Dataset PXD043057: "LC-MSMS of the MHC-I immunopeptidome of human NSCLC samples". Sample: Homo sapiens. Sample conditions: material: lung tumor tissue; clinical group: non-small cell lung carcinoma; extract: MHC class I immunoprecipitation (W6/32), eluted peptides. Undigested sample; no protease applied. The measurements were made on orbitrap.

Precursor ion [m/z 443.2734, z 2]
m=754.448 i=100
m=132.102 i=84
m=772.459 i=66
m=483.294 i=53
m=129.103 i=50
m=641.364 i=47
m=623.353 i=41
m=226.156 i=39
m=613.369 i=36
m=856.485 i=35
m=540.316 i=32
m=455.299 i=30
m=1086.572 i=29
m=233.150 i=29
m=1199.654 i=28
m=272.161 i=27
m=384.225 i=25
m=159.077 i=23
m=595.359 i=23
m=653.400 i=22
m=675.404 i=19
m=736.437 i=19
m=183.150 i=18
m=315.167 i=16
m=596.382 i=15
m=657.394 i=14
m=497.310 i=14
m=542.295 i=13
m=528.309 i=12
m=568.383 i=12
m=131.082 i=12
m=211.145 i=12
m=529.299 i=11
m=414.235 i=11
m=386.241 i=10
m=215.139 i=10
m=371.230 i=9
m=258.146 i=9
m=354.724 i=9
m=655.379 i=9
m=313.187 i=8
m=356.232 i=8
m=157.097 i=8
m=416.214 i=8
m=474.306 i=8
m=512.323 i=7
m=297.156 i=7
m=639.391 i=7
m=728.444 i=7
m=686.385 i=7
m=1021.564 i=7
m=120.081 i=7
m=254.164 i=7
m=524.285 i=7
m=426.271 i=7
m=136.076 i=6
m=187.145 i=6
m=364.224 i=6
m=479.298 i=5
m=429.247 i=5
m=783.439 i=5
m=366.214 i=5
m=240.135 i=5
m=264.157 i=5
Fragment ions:
132.102	y1
233.150	y2
675.404	y7
772.459	y8
211.145	b2
426.271	b4
497.310	b5
596.382	b6
653.400	b7
754.448	b8
215.139	y2-H2O
272.161	y3-H2O
371.230	y4-H2O
529.299	y6-H2O
657.394	y7-H2O
479.298	b5-H2O
736.437	b8-H2O
183.150	a2
568.383	a6
240.135	int SAV-H2O
258.146	int SAV
313.187	int PKS
315.167	int SAVG
384.225	int PKSA
386.241	int KSAV
483.294	int PKSAV
540.316	int PKSAVG
Assignment: IPKSAVGTL (prob. 0.99)
Mods: none
Monoisotopic mass: 884.5331 Da
Explained intensity: 53%
Bonds covered: 7 of 8
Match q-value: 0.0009
Order not shown by the fragments: K3-S4